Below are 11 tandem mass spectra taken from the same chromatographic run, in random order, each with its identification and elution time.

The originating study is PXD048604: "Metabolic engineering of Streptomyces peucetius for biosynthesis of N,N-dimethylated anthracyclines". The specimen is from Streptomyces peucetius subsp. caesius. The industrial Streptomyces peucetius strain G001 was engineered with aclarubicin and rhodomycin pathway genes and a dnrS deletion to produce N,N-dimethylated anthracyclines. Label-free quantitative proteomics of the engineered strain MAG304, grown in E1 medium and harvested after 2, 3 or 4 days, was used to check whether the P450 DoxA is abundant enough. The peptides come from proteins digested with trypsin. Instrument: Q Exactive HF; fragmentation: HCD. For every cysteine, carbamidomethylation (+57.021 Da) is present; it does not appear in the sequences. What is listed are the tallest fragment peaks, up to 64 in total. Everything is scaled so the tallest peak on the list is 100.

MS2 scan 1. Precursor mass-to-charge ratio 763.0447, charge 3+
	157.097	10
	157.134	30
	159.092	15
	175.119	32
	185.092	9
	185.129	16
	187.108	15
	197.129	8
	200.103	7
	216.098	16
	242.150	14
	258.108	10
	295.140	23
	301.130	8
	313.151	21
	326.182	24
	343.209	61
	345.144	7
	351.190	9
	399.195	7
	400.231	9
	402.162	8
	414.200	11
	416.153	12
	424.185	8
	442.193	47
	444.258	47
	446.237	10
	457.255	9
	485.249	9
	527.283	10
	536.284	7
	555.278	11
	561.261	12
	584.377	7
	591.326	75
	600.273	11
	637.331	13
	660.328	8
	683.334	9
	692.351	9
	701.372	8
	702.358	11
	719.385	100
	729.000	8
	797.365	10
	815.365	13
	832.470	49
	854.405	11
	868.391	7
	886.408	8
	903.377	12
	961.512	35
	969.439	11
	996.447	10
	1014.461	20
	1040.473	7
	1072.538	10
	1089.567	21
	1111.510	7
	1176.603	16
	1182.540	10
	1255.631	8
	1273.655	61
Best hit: ALGGWDSQAQPSQEIQFTPAR (almost certain)
Interpreted peaks:
	157.097	10 internal-PS-CO
	157.134	30 a(2)
	159.092	15 imm(W)
	175.119	32 y(1)
	185.092	9 internal-PS
	185.129	16 b(2)
	187.108	15 ?
	197.129	8 ?
	200.103	7 internal-QA
	216.098	16 internal-SQ
	242.150	14 b(3)
	258.108	10 internal-QE
	295.140	23 internal-QPS-H2O
	301.130	8 internal-GGW
	313.151	21 internal-QPS
	326.182	24 y(3)-NH3
	343.209	61 y(3)
	345.144	7 internal-SQE
	351.190	9 y(6)-H2O^2
	399.195	7 ?
	400.231	9 ?
	402.162	8 internal-DSQA
	414.200	11 ?
	416.153	12 ?
	424.185	8 ?
	442.193	47 internal-PSQE
	444.258	47 y(4)
	446.237	10 ?
	457.255	9 a(5)
	485.249	9 b(5)
	527.283	10 ?
	536.284	7 y(9)-H2O^2
	555.278	11 internal-PSQEI
	561.261	12 ?
	584.377	7 ?
	591.326	75 y(5)
	600.273	11 b(6)
	637.331	13 y(11)^2
	660.328	8 ?
	683.334	9 internal-PSQEIQ
	692.351	9 y(12)-H2O^2
	701.372	8 ?
	702.358	11 y(6)-NH3
	719.385	100 y(6)
	729.000	8 ?
	797.365	10 b(8)-H2O
	815.365	13 b(8)
	832.470	49 y(7)
	854.405	11 ?
	868.391	7 b(9)-H2O
	886.408	8 b(9)
	903.377	12 ?
	961.512	35 y(8)
	969.439	11 ?
	996.447	10 b(10)-H2O
	1014.461	20 b(10)
	1040.473	7 ?
	1072.538	10 y(9)-NH3
	1089.567	21 y(9)
	1111.510	7 b(11)
	1176.603	16 y(10)
	1182.540	10 ?
	1255.631	8 ?
	1273.655	61 y(11)
tR = 49.0 min

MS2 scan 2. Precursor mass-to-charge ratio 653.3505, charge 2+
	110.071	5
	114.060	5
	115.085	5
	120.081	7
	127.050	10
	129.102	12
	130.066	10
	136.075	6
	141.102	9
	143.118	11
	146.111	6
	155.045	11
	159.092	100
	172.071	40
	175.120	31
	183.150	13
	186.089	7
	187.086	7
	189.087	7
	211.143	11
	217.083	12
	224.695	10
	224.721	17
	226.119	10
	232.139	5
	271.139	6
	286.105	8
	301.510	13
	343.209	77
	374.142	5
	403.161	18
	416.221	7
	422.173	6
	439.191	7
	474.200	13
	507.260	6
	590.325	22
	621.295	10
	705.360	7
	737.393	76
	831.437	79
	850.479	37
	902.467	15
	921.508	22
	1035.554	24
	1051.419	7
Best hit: GNVNAIFTNLSR (almost certain)
Interpreted peaks:
	110.071	5 ?
	114.060	5 ?
	115.085	5 ?
	120.081	7 imm(F)
	127.050	10 ?
	129.102	12 ?
	130.066	10 ?
	136.075	6 ?
	141.102	9 ?
	143.118	11 ?
	146.111	6 ?
	155.045	11 b(2)-NH3
	159.092	100 ?
	172.071	40 b(2)
	175.120	31 y(1)
	183.150	13 ?
	186.089	7 ?
	187.086	7 ?
	189.087	7 ?
	211.143	11 ?
	217.083	12 ?
	224.695	10 ?
	224.721	17 ?
	226.119	10 ?
	232.139	5 ?
	271.139	6 b(3)
	286.105	8 ?
	301.510	13 ?
	343.209	77 ?
	374.142	5 ?
	403.161	18 ?
	416.221	7 ?
	422.173	6 ?
	439.191	7 b(5)-NH3
	474.200	13 ?
	507.260	6 ?
	590.325	22 y(5)
	621.295	10 ?
	705.360	7 ?
	737.393	76 y(6)
	831.437	79 ?
	850.479	37 y(7)
	902.467	15 ?
	921.508	22 y(8)
	1035.554	24 y(9)
	1051.419	7 ?
Probable co-eluting peptide: TDWAPLYDPAR (2+, m/z 652.82): b(2) 217.083, y(3) 343.209, b(3) 403.161, b(4) 474.200, y(5) 621.295, y(7) 831.437, y(8) 902.467
tR = 48.2 min

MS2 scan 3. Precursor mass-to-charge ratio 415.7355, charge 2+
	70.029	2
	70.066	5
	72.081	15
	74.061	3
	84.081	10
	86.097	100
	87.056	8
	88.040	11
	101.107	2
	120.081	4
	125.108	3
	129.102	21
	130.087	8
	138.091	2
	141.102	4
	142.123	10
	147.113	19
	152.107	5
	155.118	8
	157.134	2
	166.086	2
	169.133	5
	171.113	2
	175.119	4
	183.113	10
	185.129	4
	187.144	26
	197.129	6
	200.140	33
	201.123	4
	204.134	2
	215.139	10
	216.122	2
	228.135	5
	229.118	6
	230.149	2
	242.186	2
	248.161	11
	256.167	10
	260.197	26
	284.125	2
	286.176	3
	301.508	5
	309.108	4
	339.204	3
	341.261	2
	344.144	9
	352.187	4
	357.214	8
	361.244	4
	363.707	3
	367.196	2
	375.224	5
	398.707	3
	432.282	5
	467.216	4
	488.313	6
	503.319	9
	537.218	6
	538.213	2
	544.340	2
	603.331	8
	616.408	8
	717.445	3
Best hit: NLDLDLK (almost certain)
Interpreted peaks:
	70.029	2 ?
	70.066	5 ?
	72.081	15 ?
	74.061	3 ?
	84.081	10 imm(K-NH3)
	86.097	100 imm(L/I)
	87.056	8 a(1)
	88.040	11 imm(D)
	101.107	2 imm(K)
	120.081	4 ?
	125.108	3 ?
	129.102	21 y(1)-H2O
	130.087	8 y(1)-NH3
	138.091	2 ?
	141.102	4 ?
	142.123	10 ?
	147.113	19 y(1)
	152.107	5 ?
	155.118	8 ?
	157.134	2 ?
	166.086	2 ?
	169.133	5 ?
	171.113	2 ?
	175.119	4 ?
	183.113	10 ?
	185.129	4 ?
	187.144	26 ?
	197.129	6 ?
	200.140	33 a(2)
	201.123	4 internal-LD-CO
	204.134	2 ?
	215.139	10 ?
	216.122	2 ?
	228.135	5 b(2)
	229.118	6 internal-LD
	230.149	2 ?
	242.186	2 y(2)-H2O
	248.161	11 ?
	256.167	10 ?
	260.197	26 y(2)
	284.125	2 ?
	286.176	3 ?
	301.508	5 ?
	309.108	4 ?
	339.204	3 ?
	341.261	2 ?
	344.144	9 internal-DLD
	352.187	4 ?
	357.214	8 y(3)-H2O
	361.244	4 ?
	363.707	3 ?
	367.196	2 ?
	375.224	5 y(3)
	398.707	3 ?
	432.282	5 ?
	467.216	4 ?
	488.313	6 y(4)
	503.319	9 ?
	537.218	6 ?
	538.213	2 ?
	544.340	2 ?
	603.331	8 y(5)
	616.408	8 ?
	717.445	3 ?
tR = 40.1 min

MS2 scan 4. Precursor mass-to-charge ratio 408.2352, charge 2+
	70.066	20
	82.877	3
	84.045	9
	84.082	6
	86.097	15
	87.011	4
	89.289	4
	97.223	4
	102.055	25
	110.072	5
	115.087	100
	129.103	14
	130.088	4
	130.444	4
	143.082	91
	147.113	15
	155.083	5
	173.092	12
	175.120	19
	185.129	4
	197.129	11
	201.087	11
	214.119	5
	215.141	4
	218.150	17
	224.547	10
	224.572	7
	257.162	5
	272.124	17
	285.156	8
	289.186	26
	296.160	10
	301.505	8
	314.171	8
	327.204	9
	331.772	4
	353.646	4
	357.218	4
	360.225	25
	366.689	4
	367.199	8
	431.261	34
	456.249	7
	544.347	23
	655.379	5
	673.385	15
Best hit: AAELAAAAK (almost certain)
Interpreted peaks:
	70.066	20 ?
	82.877	3 ?
	84.045	9 imm(E-H2O)
	84.082	6 imm(K-NH3)
	86.097	15 imm(L/I)
	87.011	4 ?
	89.289	4 ?
	97.223	4 ?
	102.055	25 imm(E)
	110.072	5 ?
	115.087	100 a(2)
	129.103	14 y(1)-H2O
	130.088	4 y(1)-NH3
	130.444	4 ?
	143.082	91 b(2)
	147.113	15 y(1)
	155.083	5 ?
	173.092	12 internal-AE-CO
	175.120	19 ?
	185.129	4 internal-LA
	197.129	11 ?
	201.087	11 internal-AE
	214.119	5 internal-AAA
	215.141	4 ?
	218.150	17 y(2)
	224.547	10 ?
	224.572	7 ?
	257.162	5 ?
	272.124	17 b(3)
	285.156	8 internal-AAAA
	289.186	26 y(3)
	296.160	10 internal-AEL-H2O
	301.505	8 ?
	314.171	8 internal-AEL
	327.204	9 internal-LAAA
	331.772	4 ?
	353.646	4 ?
	357.218	4 ?
	360.225	25 y(4)
	366.689	4 ?
	367.199	8 b(4)-H2O
	431.261	34 y(5)
	456.249	7 b(5)
	544.347	23 y(6)
	655.379	5 y(7)-H2O
	673.385	15 y(7)
tR = 20.6 min

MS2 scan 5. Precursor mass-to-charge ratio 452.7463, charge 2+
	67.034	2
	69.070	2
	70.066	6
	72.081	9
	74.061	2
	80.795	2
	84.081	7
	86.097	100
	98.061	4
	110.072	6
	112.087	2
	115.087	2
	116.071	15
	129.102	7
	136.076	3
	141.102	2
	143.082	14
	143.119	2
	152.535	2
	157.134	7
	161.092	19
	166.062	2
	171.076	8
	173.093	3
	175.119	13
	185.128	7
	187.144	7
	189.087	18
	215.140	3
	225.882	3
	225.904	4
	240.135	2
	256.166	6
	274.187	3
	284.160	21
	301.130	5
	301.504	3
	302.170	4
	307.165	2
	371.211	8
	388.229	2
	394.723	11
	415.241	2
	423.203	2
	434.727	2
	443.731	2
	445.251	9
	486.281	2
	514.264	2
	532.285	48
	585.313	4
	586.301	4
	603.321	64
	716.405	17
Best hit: STIASGNVR (almost certain)
Interpreted peaks:
	67.034	2 ?
	69.070	2 ?
	70.066	6 ?
	72.081	9 imm(V)
	74.061	2 imm(T)
	80.795	2 ?
	84.081	7 ?
	86.097	100 imm(L/I)
	98.061	4 ?
	110.072	6 ?
	112.087	2 imm(R-NH3)
	115.087	2 ?
	116.071	15 ?
	129.102	7 ?
	136.076	3 ?
	141.102	2 ?
	143.082	14 ?
	143.119	2 ?
	152.535	2 ?
	157.134	7 internal-IA-CO
	161.092	19 a(2)
	166.062	2 ?
	171.076	8 b(2)-H2O
	173.093	3 ?
	175.119	13 y(1)
	185.128	7 internal-IA
	187.144	7 internal-TI-CO
	189.087	18 b(2)
	215.140	3 internal-TI
	225.882	3 ?
	225.904	4 ?
	240.135	2 ?
	256.166	6 ?
	274.187	3 y(2)
	284.160	21 b(3)-H2O
	301.130	5 ?
	301.504	3 ?
	302.170	4 b(3)
	307.165	2 ?
	371.211	8 ?
	388.229	2 y(3)
	394.723	11 ?
	415.241	2 ?
	423.203	2 ?
	434.727	2 ?
	443.731	2 ?
	445.251	9 y(4)
	486.281	2 ?
	514.264	2 ?
	532.285	48 y(5)
	585.313	4 y(6)-H2O
	586.301	4 y(6)-NH3
	603.321	64 y(6)
	716.405	17 y(7)
tR = 19.1 min

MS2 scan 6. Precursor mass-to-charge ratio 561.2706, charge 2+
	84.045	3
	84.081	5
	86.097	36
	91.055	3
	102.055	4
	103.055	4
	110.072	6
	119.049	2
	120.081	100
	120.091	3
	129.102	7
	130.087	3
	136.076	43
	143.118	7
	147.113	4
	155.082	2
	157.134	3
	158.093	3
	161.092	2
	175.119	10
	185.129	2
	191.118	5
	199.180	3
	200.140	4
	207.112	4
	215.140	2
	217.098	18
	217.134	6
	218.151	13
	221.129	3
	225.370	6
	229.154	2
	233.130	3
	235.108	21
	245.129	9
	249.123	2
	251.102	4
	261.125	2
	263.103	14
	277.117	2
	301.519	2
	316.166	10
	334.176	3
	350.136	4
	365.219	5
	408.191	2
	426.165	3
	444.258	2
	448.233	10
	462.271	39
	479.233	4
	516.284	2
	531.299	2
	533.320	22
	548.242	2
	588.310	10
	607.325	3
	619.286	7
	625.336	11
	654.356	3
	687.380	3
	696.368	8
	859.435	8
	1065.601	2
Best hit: FDYAYPFAK (almost certain)
Interpreted peaks:
	84.045	3 ?
	84.081	5 imm(K-NH3)
	86.097	36 ?
	91.055	3 ?
	102.055	4 ?
	103.055	4 ?
	110.072	6 ?
	119.049	2 ?
	120.081	100 imm(F)
	120.091	3 ?
	129.102	7 y(1)-H2O
	130.087	3 y(1)-NH3
	136.076	43 imm(Y)
	143.118	7 ?
	147.113	4 y(1)
	155.082	2 ?
	157.134	3 ?
	158.093	3 ?
	161.092	2 ?
	175.119	10 ?
	185.129	2 ?
	191.118	5 ?
	199.180	3 ?
	200.140	4 y(2)-H2O
	207.112	4 ?
	215.140	2 ?
	217.098	18 ?
	217.134	6 internal-PF-CO
	218.151	13 y(2)
	221.129	3 ?
	225.370	6 ?
	229.154	2 ?
	233.130	3 internal-YP-CO
	235.108	21 a(2)
	245.129	9 internal-PF
	249.123	2 ?
	251.102	4 ?
	261.125	2 internal-YP
	263.103	14 b(2)
	277.117	2 ?
	301.519	2 ?
	316.166	10 internal-PFA
	334.176	3 ?
	350.136	4 internal-DYA
	365.219	5 y(3)
	408.191	2 internal-YPF
	426.165	3 b(3)
	444.258	2 y(4)-H2O
	448.233	10 ?
	462.271	39 y(4)
	479.233	4 ?
	516.284	2 ?
	531.299	2 ?
	533.320	22 ?
	548.242	2 ?
	588.310	10 ?
	607.325	3 ?
	619.286	7 ?
	625.336	11 y(5)
	654.356	3 ?
	687.380	3 ?
	696.368	8 y(6)
	859.435	8 y(7)
	1065.601	2 ?
tR = 48.6 min

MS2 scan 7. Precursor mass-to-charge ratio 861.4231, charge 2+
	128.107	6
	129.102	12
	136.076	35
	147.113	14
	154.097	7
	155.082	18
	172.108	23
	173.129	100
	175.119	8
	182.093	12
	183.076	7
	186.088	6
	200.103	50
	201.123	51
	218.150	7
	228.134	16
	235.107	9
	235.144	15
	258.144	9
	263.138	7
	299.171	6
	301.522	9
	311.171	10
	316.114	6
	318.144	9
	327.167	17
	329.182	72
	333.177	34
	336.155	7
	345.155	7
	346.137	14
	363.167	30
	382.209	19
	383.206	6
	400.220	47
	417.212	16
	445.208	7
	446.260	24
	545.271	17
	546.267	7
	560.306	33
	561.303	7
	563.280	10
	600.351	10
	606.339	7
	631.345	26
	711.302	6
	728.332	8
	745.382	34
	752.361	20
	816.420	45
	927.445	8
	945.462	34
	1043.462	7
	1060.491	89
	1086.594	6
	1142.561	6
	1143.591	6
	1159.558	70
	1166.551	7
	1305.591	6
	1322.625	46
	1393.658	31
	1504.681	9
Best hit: TVQAYVDEANANLGEK (almost certain)
Interpreted peaks:
	128.107	6 ?
	129.102	12 y(1)-H2O
	136.076	35 imm(Y)
	147.113	14 y(1)
	154.097	7 ?
	155.082	18 ?
	172.108	23 internal-QA-CO
	173.129	100 a(2)
	175.119	8 ?
	182.093	12 ?
	183.076	7 ?
	186.088	6 internal-AN
	200.103	50 internal-QA
	201.123	51 b(2)
	218.150	7 ?
	228.134	16 internal-VQ
	235.107	9 internal-AY
	235.144	15 internal-YV-CO
	258.144	9 y(2)-H2O
	263.138	7 internal-YV
	299.171	6 internal-VQA
	301.522	9 ?
	311.171	10 b(3)-H2O
	316.114	6 internal-DEA
	318.144	9 ?
	327.167	17 ?
	329.182	72 b(3)
	333.177	34 y(3)
	336.155	7 ?
	345.155	7 ?
	346.137	14 ?
	363.167	30 internal-QAY
	382.209	19 b(4)-H2O
	383.206	6 ?
	400.220	47 b(4)
	417.212	16 ?
	445.208	7 ?
	446.260	24 y(4)
	545.271	17 b(5)-H2O
	546.267	7 ?
	560.306	33 y(5)
	561.303	7 ?
	563.280	10 b(5)
	600.351	10 ?
	606.339	7 ?
	631.345	26 y(6)
	711.302	6 ?
	728.332	8 ?
	745.382	34 y(7)
	752.361	20 y(14)-H2O^2
	816.420	45 y(8)
	927.445	8 y(9)-H2O
	945.462	34 y(9)
	1043.462	7 y(10)-NH3
	1060.491	89 y(10)
	1086.594	6 ?
	1142.561	6 ?
	1143.591	6 ?
	1159.558	70 y(11)
	1166.551	7 ?
	1305.591	6 y(12)-NH3
	1322.625	46 y(12)
	1393.658	31 y(13)
	1504.681	9 y(14)-NH3
tR = 38.8 min

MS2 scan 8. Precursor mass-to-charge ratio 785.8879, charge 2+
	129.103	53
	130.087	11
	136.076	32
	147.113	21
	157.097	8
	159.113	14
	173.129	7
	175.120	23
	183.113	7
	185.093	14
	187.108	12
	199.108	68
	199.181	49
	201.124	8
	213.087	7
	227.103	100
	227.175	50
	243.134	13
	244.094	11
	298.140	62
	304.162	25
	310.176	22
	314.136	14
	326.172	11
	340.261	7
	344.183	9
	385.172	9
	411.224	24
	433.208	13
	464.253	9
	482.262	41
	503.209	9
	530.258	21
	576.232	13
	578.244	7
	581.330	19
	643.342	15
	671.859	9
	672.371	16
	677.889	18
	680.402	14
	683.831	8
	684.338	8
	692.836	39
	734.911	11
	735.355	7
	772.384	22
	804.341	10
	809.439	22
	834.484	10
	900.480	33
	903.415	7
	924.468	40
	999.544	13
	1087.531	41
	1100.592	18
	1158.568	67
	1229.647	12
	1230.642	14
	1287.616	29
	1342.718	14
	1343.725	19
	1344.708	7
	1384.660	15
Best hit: VSPEAYDEVVATYK (almost certain)
Interpreted peaks:
	129.103	53 y(1)-H2O
	130.087	11 y(1)-NH3
	136.076	32 imm(Y)
	147.113	21 y(1)
	157.097	8 ?
	159.113	14 a(2)
	173.129	7 ?
	175.120	23 ?
	183.113	7 ?
	185.093	14 ?
	187.108	12 b(2)
	199.108	68 ?
	199.181	49 ?
	201.124	8 ?
	213.087	7 ?
	227.103	100 ?
	227.175	50 ?
	243.134	13 ?
	244.094	11 ?
	298.140	62 internal-PEA
	304.162	25 ?
	310.176	22 y(2)
	314.136	14 internal-SPE
	326.172	11 ?
	340.261	7 ?
	344.183	9 ?
	385.172	9 internal-SPEA
	411.224	24 y(3)
	433.208	13 ?
	464.253	9 y(4)-H2O
	482.262	41 y(4)
	503.209	9 ?
	530.258	21 ?
	576.232	13 internal-PEAYD
	578.244	7 ?
	581.330	19 y(5)
	643.342	15 ?
	671.859	9 ?
	672.371	16 ?
	677.889	18 ?
	680.402	14 y(6)
	683.831	8 y(12)-H2O^2
	684.338	8 y(12)-H2O^2 iso1
	692.836	39 y(12)^2
	734.911	11 ?
	735.355	7 ?
	772.384	22 ?
	804.341	10 ?
	809.439	22 y(7)
	834.484	10 ?
	900.480	33 ?
	903.415	7 ?
	924.468	40 y(8)
	999.544	13 ?
	1087.531	41 y(9)
	1100.592	18 ?
	1158.568	67 y(10)
	1229.647	12 ?
	1230.642	14 ?
	1287.616	29 y(11)
	1342.718	14 ?
	1343.725	19 ?
	1344.708	7 ?
	1384.660	15 y(12)
tR = 42.6 min

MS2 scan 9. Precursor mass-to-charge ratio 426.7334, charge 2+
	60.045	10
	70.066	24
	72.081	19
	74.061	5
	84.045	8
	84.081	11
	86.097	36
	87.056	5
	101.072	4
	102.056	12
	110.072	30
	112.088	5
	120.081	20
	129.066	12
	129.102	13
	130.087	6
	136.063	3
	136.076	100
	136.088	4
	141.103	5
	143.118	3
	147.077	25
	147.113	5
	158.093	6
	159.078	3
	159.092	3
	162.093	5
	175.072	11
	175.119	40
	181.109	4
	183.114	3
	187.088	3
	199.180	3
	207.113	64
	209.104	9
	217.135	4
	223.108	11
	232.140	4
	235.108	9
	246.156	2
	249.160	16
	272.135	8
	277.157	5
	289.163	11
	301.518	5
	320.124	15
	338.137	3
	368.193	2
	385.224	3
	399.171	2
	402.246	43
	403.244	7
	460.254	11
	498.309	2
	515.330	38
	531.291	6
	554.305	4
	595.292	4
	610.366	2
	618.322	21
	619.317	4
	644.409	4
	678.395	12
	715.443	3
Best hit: SSYLINR (almost certain)
Interpreted peaks:
	60.045	10 a(1)
	70.066	24 ?
	72.081	19 ?
	74.061	5 ?
	84.045	8 ?
	84.081	11 ?
	86.097	36 imm(L/I)
	87.056	5 imm(N)
	101.072	4 ?
	102.056	12 ?
	110.072	30 ?
	112.088	5 imm(R-NH3)
	120.081	20 ?
	129.066	12 ?
	129.102	13 ?
	130.087	6 ?
	136.063	3 ?
	136.076	100 imm(Y)
	136.088	4 ?
	141.103	5 ?
	143.118	3 ?
	147.077	25 a(2)
	147.113	5 ?
	158.093	6 y(1)-NH3
	159.078	3 ?
	159.092	3 ?
	162.093	5 ?
	175.072	11 b(2)
	175.119	40 y(1)
	181.109	4 ?
	183.114	3 ?
	187.088	3 ?
	199.180	3 ?
	207.113	64 ?
	209.104	9 ?
	217.135	4 ?
	223.108	11 ?
	232.140	4 ?
	235.108	9 ?
	246.156	2 ?
	249.160	16 internal-YL-CO
	272.135	8 y(2)-NH3
	277.157	5 internal-YL
	289.163	11 y(2)
	301.518	5 ?
	320.124	15 b(3)-H2O
	338.137	3 b(3)
	368.193	2 ?
	385.224	3 y(3)-NH3
	399.171	2 ?
	402.246	43 y(3)
	403.244	7 ?
	460.254	11 ?
	498.309	2 y(4)-NH3
	515.330	38 y(4)
	531.291	6 ?
	554.305	4 ?
	595.292	4 ?
	610.366	2 ?
	618.322	21 ?
	619.317	4 ?
	644.409	4 ?
	678.395	12 y(5)
	715.443	3 ?
tR = 28.4 min

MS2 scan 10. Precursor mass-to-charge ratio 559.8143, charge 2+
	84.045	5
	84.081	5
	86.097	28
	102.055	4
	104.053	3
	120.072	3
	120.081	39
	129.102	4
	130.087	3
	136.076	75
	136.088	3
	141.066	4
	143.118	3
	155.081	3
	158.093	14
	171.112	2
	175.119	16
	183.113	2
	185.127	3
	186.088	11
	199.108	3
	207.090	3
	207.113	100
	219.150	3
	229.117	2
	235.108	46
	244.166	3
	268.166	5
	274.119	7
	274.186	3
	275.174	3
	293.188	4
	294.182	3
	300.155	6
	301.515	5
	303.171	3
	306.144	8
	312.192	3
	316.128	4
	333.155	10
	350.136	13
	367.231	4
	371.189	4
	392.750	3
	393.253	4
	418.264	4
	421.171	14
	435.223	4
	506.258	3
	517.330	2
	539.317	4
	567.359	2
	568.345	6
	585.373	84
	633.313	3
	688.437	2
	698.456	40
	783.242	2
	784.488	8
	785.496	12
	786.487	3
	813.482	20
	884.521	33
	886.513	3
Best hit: AYADIPTLVR (almost certain)
Interpreted peaks:
	84.045	5 ?
	84.081	5 ?
	86.097	28 imm(L/I)
	102.055	4 ?
	104.053	3 ?
	120.072	3 ?
	120.081	39 ?
	129.102	4 ?
	130.087	3 ?
	136.076	75 imm(Y)
	136.088	3 ?
	141.066	4 ?
	143.118	3 ?
	155.081	3 ?
	158.093	14 y(1)-NH3
	171.112	2 internal-PT-CO
	175.119	16 y(1)
	183.113	2 ?
	185.127	3 ?
	186.088	11 ?
	199.108	3 internal-PT
	207.090	3 ?
	207.113	100 a(2)
	219.150	3 ?
	229.117	2 internal-DI
	235.108	46 b(2)
	244.166	3 ?
	268.166	5 ?
	274.119	7 ?
	274.186	3 y(2)
	275.174	3 ?
	293.188	4 y(5)^2
	294.182	3 internal-IPT-H2O
	300.155	6 internal-ADI
	301.515	5 ?
	303.171	3 ?
	306.144	8 b(3)
	312.192	3 internal-IPT
	316.128	4 ?
	333.155	10 ?
	350.136	13 internal-YAD
	367.231	4 ?
	371.189	4 ?
	392.750	3 ?
	393.253	4 ?
	418.264	4 ?
	421.171	14 b(4)
	435.223	4 ?
	506.258	3 ?
	517.330	2 ?
	539.317	4 ?
	567.359	2 y(5)-H2O
	568.345	6 y(5)-NH3
	585.373	84 y(5)
	633.313	3 ?
	688.437	2 ?
	698.456	40 y(6)
	783.242	2 ?
	784.488	8 ?
	785.496	12 ?
	786.487	3 ?
	813.482	20 y(7)
	884.521	33 y(8)
	886.513	3 ?
tR = 46.2 min

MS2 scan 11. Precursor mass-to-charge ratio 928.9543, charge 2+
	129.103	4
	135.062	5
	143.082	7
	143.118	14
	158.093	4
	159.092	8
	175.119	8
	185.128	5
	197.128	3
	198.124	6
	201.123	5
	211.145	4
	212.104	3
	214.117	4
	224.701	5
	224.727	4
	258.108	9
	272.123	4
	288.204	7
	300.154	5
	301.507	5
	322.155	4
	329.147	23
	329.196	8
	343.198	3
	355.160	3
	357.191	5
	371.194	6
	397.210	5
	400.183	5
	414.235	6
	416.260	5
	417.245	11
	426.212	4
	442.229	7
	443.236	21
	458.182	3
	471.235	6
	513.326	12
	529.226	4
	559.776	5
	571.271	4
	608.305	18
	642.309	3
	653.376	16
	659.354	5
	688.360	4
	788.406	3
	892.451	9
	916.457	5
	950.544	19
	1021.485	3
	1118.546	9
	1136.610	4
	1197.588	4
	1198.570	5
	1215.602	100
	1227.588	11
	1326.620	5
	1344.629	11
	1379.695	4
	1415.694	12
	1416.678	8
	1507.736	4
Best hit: AAADIAEPPEGFGVDELR (almost certain)
Interpreted peaks:
	129.103	4 ?
	135.062	5 ?
	143.082	7 b(2)
	143.118	14 ?
	158.093	4 y(1)-NH3
	159.092	8 ?
	175.119	8 y(1)
	185.128	5 internal-IA
	197.128	3 ?
	198.124	6 ?
	201.123	5 ?
	211.145	4 ?
	212.104	3 ?
	214.117	4 b(3)
	224.701	5 ?
	224.727	4 ?
	258.108	9 internal-AAD
	272.123	4 internal-GVD
	288.204	7 y(2)
	300.154	5 internal-ADI
	301.507	5 ?
	322.155	4 ?
	329.147	23 b(4)
	329.196	8 ?
	343.198	3 ?
	355.160	3 ?
	357.191	5 ?
	371.194	6 internal-AADI
	397.210	5 ?
	400.183	5 ?
	414.235	6 a(5)
	416.260	5 ?
	417.245	11 y(3)
	426.212	4 ?
	442.229	7 b(5)
	443.236	21 ?
	458.182	3 ?
	471.235	6 ?
	513.326	12 ?
	529.226	4 ?
	559.776	5 y(10)^2
	571.271	4 ?
	608.305	18 y(11)^2
	642.309	3 b(7)
	653.376	16 ?
	659.354	5 ?
	688.360	4 y(6)
	788.406	3 ?
	892.451	9 y(8)
	916.457	5 ?
	950.544	19 ?
	1021.485	3 y(9)
	1118.546	9 y(10)
	1136.610	4 ?
	1197.588	4 y(11)-H2O
	1198.570	5 y(11)-NH3
	1215.602	100 y(11)
	1227.588	11 ?
	1326.620	5 y(12)-H2O
	1344.629	11 y(12)
	1379.695	4 ?
	1415.694	12 y(13)
	1416.678	8 ?
	1507.736	4 ?
tR = 50.7 min